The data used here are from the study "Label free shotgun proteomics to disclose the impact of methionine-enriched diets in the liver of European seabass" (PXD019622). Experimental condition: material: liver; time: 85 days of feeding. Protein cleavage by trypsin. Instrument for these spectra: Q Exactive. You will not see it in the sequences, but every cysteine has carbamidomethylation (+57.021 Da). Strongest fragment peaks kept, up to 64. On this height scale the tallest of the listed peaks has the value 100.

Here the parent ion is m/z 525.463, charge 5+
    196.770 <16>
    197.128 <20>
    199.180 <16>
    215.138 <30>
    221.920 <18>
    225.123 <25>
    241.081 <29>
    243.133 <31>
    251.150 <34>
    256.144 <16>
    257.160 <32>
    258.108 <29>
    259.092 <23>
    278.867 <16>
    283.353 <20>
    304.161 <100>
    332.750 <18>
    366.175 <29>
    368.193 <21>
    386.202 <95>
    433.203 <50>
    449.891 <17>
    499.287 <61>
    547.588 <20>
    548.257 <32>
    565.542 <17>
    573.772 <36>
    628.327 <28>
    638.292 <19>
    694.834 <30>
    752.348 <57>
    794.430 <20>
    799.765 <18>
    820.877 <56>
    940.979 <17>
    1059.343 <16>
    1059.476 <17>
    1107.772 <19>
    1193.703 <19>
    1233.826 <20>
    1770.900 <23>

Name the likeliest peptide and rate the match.
KQELEEILHDLEARVEEEEER [almost certain, 99%]

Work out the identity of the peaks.
215.138: internal-EL-CO
225.123: internal-EL-H2O
241.081: internal-EE-H2O
243.133: internal-EL
251.150: internal-LH
257.160: b2
258.108: internal-QE
259.092: internal-EE
304.161: y2
366.175: internal-LHD
368.193: b3-H2O
386.202: b3
433.203: y3
499.287: b4
547.588: y13+++
573.772: y9++
628.327: b5
638.292: y10++
694.834: y11++
752.348: y12++
820.877: y13++

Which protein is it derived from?
Myosin-9 (LOC127357124, A0A8C4IEE6), residues 918 to 938.